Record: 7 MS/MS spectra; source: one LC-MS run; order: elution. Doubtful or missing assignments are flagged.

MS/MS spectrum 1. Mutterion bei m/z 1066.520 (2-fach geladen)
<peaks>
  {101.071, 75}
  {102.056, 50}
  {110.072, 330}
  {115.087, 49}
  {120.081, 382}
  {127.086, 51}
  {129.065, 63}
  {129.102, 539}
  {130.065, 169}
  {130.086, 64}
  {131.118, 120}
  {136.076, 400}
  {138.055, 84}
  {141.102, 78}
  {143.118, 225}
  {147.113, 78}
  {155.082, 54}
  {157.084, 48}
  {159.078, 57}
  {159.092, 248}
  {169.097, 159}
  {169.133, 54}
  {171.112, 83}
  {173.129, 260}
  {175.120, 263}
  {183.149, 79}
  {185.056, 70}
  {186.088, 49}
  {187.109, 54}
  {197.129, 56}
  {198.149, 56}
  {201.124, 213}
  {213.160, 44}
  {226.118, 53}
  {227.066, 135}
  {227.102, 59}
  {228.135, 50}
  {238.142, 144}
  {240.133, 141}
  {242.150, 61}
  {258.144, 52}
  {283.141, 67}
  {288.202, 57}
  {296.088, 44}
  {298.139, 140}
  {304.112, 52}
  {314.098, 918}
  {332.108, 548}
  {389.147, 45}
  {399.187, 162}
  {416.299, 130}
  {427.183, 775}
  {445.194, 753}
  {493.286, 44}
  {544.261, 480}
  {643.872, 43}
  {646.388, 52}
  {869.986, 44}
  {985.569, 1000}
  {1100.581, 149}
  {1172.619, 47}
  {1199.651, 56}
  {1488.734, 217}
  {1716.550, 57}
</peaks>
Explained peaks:
m/z 175.120: y1 +R
m/z 288.202: y2 +L
m/z 416.299: y3 +K
m/z 646.388: y5 +TE
m/z 985.569: y8 +PEL
m/z 1100.581: y9 +D
m/z 1199.651: y10 +V
m/z 1488.734: y12 +C[+57.0215]E
m/z 102.056: E immonium
Proposed sequence: [+43.0058]-SDSLVVC[+57.0215]EVDPELTEKLR (high, 90%)
Organism: Homo sapiens; Precursor neutral mass: 2131.025 Da; Stretches of unproven order: S1-V6, C7-E8, P11-L13, T14-E15

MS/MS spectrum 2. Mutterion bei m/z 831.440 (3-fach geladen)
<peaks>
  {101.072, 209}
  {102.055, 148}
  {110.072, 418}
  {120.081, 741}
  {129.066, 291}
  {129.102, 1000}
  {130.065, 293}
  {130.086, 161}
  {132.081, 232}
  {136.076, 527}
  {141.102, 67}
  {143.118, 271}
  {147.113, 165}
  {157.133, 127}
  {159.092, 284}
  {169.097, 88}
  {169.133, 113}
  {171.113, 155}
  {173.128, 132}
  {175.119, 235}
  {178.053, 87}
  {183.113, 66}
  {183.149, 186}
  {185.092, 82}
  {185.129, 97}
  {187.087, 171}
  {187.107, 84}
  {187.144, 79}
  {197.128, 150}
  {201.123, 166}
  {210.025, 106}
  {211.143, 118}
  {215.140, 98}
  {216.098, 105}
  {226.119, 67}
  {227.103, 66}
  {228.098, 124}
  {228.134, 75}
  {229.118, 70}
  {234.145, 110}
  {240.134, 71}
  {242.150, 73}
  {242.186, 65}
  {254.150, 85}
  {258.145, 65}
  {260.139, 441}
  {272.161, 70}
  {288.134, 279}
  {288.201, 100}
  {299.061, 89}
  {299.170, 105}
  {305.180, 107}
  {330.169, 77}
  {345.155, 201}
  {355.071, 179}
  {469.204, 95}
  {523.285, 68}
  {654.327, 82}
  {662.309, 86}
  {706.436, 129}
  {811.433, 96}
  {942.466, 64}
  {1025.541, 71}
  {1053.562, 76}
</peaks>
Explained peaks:
m/z 147.113: y1 +K
m/z 234.145: y2 +S
m/z 305.180: y3 +A
m/z 523.285: y5 +AF
m/z 654.327: y6 +M
m/z 288.134: b2 +TW
m/z 345.155: b3 +G
m/z 129.102: y1-H2O
m/z 130.086: y1-NH3
m/z 260.139: a2
m/z 240.134: internal-AVS-H2O
m/z 258.145: internal-AVS
m/z 299.170: internal-GLQ
m/z 101.072: Q immonium
m/z 102.055: E immonium
m/z 120.081: F immonium
m/z 159.092: W immonium
Proposed sequence: TWGLQATNAVSPLKEQIMAFASK selected as M+1 (high, 90%)
Organism: Homo sapiens; Precursor neutral mass: 2491.298 Da (M+1 peak); Stretches of unproven order: T1-W2, L4-I17, A19-F20

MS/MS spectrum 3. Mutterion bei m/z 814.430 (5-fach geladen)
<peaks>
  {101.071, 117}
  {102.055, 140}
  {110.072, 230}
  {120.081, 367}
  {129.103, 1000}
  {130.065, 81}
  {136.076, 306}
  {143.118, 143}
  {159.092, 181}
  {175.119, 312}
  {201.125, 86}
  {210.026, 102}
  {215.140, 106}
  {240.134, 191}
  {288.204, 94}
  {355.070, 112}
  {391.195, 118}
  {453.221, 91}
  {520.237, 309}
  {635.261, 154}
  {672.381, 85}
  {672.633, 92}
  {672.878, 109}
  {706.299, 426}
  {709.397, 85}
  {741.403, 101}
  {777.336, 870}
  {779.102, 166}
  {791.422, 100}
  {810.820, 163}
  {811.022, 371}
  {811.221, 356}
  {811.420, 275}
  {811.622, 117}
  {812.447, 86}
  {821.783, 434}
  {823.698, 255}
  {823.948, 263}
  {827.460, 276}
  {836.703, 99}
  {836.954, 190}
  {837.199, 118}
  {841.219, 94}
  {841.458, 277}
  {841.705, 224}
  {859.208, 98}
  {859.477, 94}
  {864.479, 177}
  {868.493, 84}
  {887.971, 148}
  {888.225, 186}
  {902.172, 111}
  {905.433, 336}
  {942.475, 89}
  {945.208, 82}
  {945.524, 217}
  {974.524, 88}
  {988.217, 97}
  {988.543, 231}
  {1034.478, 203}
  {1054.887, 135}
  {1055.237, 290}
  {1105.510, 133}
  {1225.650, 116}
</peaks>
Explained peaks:
m/z 175.119: y1 +R
m/z 391.195: y3 +SE
m/z 520.237: y4 +E
m/z 635.261: y5 +D
m/z 706.299: y6 +A
m/z 777.336: y7 +A
m/z 905.433: y8 +K
m/z 453.221: y8++
m/z 1034.478: y9 +E
m/z 1105.510: y10 +A
m/z 868.493: b7
m/z 1225.650: b10 +ELD
m/z 741.403: b19+++
m/z 779.102: b20+++ +L
m/z 821.783: b21+++ +Q
m/z 864.479: b22+++ +K
m/z 902.172: b23+++ +L
m/z 945.208: b24+++ +E
m/z 988.217: b25+++ +E
m/z 1054.887: b27+++ +AE
m/z 810.820: precursor-NH3^5
m/z 101.071: Q immonium
m/z 102.055: E immonium
m/z 811.022: precursor-NH3^5 M+1
m/z 811.221: precursor-NH3^5 M+2
m/z 811.420: precursor-NH3^5 M+3
m/z 988.543: b25+++ M+1
Proposed sequence: RIQLVEEELDRAQERLATALQKLEEAEKAADESER selected as M+1 (high, 85%)
Precursor neutral mass: 4067.114 Da (M+1 peak); Stretches of unproven order: R1-E7, E8-D10, R11-A19, S33-E34

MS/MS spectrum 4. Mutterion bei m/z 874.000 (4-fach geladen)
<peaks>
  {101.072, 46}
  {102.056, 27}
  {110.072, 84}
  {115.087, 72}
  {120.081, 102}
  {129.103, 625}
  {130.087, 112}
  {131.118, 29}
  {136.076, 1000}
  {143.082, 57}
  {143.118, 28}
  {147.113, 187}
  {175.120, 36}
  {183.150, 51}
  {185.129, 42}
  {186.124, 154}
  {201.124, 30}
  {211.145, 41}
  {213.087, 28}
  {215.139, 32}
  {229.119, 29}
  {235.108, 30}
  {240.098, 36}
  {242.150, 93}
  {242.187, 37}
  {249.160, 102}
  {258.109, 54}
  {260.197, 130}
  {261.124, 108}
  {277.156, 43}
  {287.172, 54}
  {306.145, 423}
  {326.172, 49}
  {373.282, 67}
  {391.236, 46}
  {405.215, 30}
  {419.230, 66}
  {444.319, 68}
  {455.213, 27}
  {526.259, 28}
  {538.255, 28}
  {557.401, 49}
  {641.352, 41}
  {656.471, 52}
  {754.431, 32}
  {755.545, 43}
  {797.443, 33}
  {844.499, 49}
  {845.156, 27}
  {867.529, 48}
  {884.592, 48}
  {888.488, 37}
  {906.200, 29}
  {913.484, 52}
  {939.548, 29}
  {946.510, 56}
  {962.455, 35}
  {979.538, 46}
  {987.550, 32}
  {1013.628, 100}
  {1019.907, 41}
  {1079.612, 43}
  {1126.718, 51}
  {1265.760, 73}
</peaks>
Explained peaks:
m/z 147.113: y1 +K
m/z 260.197: y2 +L
m/z 373.282: y3 +L
m/z 444.319: y4 +A
m/z 557.401: y5 +L
m/z 656.471: y6 +V
m/z 755.545: y7 +V
m/z 884.592: y8 +E
m/z 1013.628: y9 +E
m/z 1126.718: y10 +L
m/z 867.529: y16++
m/z 1265.760: y23++
m/z 939.548: y26+++ +TGK
m/z 143.082: b2 +AA
m/z 306.145: b3 +Y
m/z 419.230: b4 +L
m/z 979.538: b18++
m/z 129.103: y1-H2O
m/z 130.087: y1-NH3
m/z 242.187: y2-H2O
m/z 115.087: a2
m/z 391.236: a4
m/z 183.150: internal-PL-CO
m/z 185.129: internal-AL
m/z 186.124: internal-GK
m/z 201.124: internal-LD-CO
m/z 211.145: internal-PL
m/z 215.139: internal-TL
m/z 229.119: internal-LD
m/z 235.108: internal-AY
m/z 240.098: internal-QE-H2O
m/z 242.150: internal-LQ
m/z 249.160: internal-YL-CO
m/z 258.109: internal-QE
m/z 277.156: internal-YL
m/z 287.172: internal-TGK
m/z 326.172: internal-PLD
m/z 405.215: internal-YLQ
m/z 455.213: internal-PLDE
m/z 101.072: Q immonium
m/z 102.056: E immonium
m/z 110.072: H immonium
m/z 136.076: Y immonium
Proposed sequence: AAYLQETGKPLDETLKKALTGHLEEVVLALLK selected as M+1 (high, 90%)
Organism: Homo sapiens; Precursor neutral mass: 3491.971 Da (M+1 peak); Stretches of unproven order: Q5-E6, T7-K9, P10-K16, K17-A18, L19-H22

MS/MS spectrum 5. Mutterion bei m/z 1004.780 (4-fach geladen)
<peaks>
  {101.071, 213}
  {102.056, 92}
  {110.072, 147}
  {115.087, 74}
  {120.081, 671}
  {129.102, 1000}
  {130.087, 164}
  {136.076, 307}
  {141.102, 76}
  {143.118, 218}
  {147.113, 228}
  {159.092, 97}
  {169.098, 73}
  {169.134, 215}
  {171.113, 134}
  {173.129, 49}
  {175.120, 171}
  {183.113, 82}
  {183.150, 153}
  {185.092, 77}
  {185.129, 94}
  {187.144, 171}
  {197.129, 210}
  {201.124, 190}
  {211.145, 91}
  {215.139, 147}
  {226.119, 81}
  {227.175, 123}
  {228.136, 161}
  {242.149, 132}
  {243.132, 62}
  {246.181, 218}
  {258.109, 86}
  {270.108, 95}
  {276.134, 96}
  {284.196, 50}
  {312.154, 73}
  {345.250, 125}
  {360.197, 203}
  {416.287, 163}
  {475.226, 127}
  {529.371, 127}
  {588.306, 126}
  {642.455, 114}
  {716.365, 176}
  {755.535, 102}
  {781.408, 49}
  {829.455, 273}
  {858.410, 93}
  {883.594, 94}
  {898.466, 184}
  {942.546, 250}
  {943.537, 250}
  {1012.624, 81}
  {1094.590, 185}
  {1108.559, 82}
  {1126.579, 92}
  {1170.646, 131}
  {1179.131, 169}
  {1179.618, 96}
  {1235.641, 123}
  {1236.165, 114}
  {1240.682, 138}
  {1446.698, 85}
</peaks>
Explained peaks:
m/z 147.113: y1 +K
m/z 246.181: y2 +V
m/z 345.250: y3 +V
m/z 173.129: y3++
m/z 416.287: y4 +A
m/z 529.371: y5 +L
m/z 642.455: y6 +L
m/z 755.535: y7 +L
m/z 883.594: y8 +Q
m/z 1179.618: y21++
m/z 1236.165: y22++ +I
m/z 129.102: y1-H2O
m/z 130.087: y1-NH3
m/z 211.145: b2-NH3
m/z 284.196: internal-LAV
m/z 101.071: Q immonium
m/z 102.056: E immonium
m/z 120.081: F immonium
m/z 136.076: Y immonium
Proposed sequence: KVFDKYMTISGFQIEETIDRETSGN[+0.9840]LEQLLLAVVK (moderate, 80%); else KVFDKYMTISGFQ[+0.9840]IEETIDRETSGNLEQLLLAVVK (very low, 5%)
Positional isomers that this scan does not fully resolve.
Organism: Homo sapiens; Precursor neutral mass: 4015.091 Da

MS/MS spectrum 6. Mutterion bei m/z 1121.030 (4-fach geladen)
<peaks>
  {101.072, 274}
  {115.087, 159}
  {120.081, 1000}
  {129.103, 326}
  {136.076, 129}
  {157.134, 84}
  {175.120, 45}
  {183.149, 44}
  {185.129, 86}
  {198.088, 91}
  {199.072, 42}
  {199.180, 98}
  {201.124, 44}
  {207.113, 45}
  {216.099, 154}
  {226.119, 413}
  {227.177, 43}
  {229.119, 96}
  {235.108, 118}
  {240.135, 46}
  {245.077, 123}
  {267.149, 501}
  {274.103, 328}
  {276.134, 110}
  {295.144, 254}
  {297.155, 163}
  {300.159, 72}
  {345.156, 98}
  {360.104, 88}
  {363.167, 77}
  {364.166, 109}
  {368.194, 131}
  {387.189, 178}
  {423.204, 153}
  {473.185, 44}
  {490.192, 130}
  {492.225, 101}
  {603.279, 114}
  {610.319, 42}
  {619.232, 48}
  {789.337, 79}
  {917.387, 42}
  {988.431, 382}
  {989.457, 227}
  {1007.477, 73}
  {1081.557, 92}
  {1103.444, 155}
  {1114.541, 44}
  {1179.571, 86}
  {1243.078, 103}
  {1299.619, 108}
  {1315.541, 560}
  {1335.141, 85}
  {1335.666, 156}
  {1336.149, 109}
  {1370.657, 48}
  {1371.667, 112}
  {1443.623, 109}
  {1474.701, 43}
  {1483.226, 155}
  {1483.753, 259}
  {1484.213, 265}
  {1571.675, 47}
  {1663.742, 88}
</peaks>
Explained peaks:
m/z 175.120: y1 +R
m/z 789.337: y5
m/z 917.387: y6 +Q
m/z 988.431: y7 +A
m/z 1103.444: y8 +D
m/z 1315.541: y10 +PD
m/z 1443.623: y11 +K
m/z 1571.675: y12 +Q
m/z 1243.078: y20++
m/z 1299.619: y21++ +L
m/z 1335.141: y22++ +A
m/z 1370.657: y23++ +A
m/z 1483.226: y25++ +PQ
m/z 295.144: b2 +FF
m/z 423.204: b3 +Q
m/z 1474.701: y25-NH3++
m/z 492.225: b4-H2O
m/z 267.149: a2
m/z 157.134: internal-AL-CO
m/z 185.129: internal-AL
m/z 198.088: internal-QS-H2O
m/z 199.180: internal-LI-CO
m/z 201.124: internal-ID-CO
m/z 207.113: internal-SF-CO
m/z 216.099: internal-QS
m/z 226.119: internal-PQ
m/z 227.177: internal-LI
m/z 229.119: internal-ID
m/z 235.108: internal-SF
m/z 245.077: internal-DE
m/z 274.103: internal-SDA
m/z 276.134: internal-FQ
m/z 297.155: internal-PQA
m/z 345.156: internal-FQS-H2O
m/z 360.104: internal-DED
m/z 363.167: internal-FQS
m/z 368.194: internal-PQAA
m/z 473.185: internal-IDED
m/z 610.319: internal-PQAALE
m/z 101.072: Q immonium
m/z 120.081: F immonium
m/z 136.076: Y immonium
Proposed sequence: FFQSFSDALIDEDPQAALEELTKALEQKPDDAQYYC[+57.0215]QR selected as M+1 (high, 90%)
Organism: Homo sapiens; Precursor neutral mass: 4480.091 Da (M+1 peak); Stretches of unproven order: S4-D13, P14-Q15, E19-E26, P29-D30, Y34-Q37

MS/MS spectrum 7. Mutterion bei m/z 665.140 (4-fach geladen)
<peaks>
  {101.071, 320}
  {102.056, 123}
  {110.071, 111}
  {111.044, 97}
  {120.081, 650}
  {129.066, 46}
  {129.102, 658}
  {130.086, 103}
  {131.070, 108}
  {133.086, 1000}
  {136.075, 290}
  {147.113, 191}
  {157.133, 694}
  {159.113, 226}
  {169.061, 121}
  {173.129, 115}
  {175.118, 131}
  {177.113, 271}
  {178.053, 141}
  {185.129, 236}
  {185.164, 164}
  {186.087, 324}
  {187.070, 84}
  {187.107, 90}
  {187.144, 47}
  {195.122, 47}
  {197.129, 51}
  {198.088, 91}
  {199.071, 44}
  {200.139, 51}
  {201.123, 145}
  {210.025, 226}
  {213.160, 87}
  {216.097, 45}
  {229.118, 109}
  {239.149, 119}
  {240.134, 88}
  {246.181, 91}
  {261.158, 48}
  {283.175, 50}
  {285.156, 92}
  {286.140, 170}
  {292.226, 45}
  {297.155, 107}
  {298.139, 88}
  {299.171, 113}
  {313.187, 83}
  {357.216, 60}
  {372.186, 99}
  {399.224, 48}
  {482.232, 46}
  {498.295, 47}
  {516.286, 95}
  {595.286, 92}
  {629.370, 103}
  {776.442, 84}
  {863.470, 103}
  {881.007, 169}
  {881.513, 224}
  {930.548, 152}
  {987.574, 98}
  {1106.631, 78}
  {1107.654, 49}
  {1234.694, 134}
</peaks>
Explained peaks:
m/z 147.113: y1 +K
m/z 246.181: y2 +V
m/z 1106.631: y9
m/z 1234.694: y10 +Q
m/z 881.007: y15++
m/z 930.548: y16++ +V
m/z 185.129: b2 +AL
m/z 313.187: b3 +Q
m/z 129.102: y1-H2O
m/z 130.086: y1-NH3
m/z 157.133: a2
m/z 285.156: internal-VGQ
m/z 286.140: internal-VGE
m/z 299.171: internal-GQI
m/z 372.186: internal-QSVG
m/z 399.224: internal-IVGE
m/z 101.071: Q immonium
m/z 102.056: E immonium
m/z 120.081: F immonium
m/z 881.513: y15++ M+1
Proposed sequence: ALQSVGQIVGEVLKQLTEEKFIVK selected as M+1 (high, 90%)
Organism: Homo sapiens; Precursor neutral mass: 2656.531 Da (M+1 peak); Stretches of unproven order: A1-L2, S4-I8, G10-K14, L16-I22

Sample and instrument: The origin of the sample is Homo sapiens. The sample: material: peripheral blood mononuclear cells; treatment: untreated control; extract: cytoplasmic proteins; method: LC-MS/MS, Q Exactive. Peptides were generated by digestion with trypsin. Method used for fragmentation: HCD.